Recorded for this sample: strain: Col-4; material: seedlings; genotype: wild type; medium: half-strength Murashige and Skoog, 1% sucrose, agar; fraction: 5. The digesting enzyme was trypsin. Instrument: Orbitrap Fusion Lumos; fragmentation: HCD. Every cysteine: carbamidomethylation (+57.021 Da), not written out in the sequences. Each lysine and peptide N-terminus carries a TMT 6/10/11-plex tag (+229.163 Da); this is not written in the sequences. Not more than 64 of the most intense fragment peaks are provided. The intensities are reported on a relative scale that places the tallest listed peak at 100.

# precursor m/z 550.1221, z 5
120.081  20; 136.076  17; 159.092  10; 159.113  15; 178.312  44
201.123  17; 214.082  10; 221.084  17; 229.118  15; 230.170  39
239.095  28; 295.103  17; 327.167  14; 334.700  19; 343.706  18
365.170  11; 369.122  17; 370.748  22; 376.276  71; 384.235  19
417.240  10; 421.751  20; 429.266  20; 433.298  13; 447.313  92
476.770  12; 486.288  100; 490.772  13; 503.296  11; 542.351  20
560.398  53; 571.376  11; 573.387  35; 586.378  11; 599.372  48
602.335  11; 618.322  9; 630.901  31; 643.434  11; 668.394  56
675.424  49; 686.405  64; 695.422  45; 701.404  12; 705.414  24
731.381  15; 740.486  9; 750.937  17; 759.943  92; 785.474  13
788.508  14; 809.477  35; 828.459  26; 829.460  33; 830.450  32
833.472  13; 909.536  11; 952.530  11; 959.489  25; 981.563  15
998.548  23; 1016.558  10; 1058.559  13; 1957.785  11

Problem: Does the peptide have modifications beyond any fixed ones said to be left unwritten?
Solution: The answer is no.

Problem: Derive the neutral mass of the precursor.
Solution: 2745.574 Da. Working: subtract the proton mass 1.00728 from the m/z, then multiply by 5.

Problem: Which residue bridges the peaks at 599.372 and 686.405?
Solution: The two peaks differ by 87.033; this matches serine (S), residue mass 87.032.

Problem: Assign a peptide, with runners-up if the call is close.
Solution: AQGLSVGSSLVEEDKLDLAK
Conf.: 0.99
Competing matches: none found

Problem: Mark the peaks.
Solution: 376.28 -> y1, 447.31 -> y2, 560.40 -> y3, 675.42 -> y4, 788.51 -> y5, 573.39 -> y6^2, 630.90 -> y7^2, 695.42 -> y8^2, 759.94 -> y9^2, 809.48 -> y10^2, 909.54 -> y12^2, 981.56 -> y14^2, 429.27 -> b2, 486.29 -> b3, 599.37 -> b4, 686.41 -> b5, 785.47 -> b6, 1016.56 -> b9, 750.94 -> y9-18^2, 668.39 -> b5-18, 998.55 -> b9-18, 571.38 -> a4, 201.12 -> internal-LS, 229.12 -> internal-VE, 586.38 -> internal-DKL, 602.34 -> internal-EDK, 701.40 -> internal-DKLD, 731.38 -> internal-EEDK, 230.17 -> tag ion

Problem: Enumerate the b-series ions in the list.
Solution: b2, b3, b4, b5, b6 and b9.

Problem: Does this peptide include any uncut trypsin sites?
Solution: Yes; the enzyme missed 1, after K15.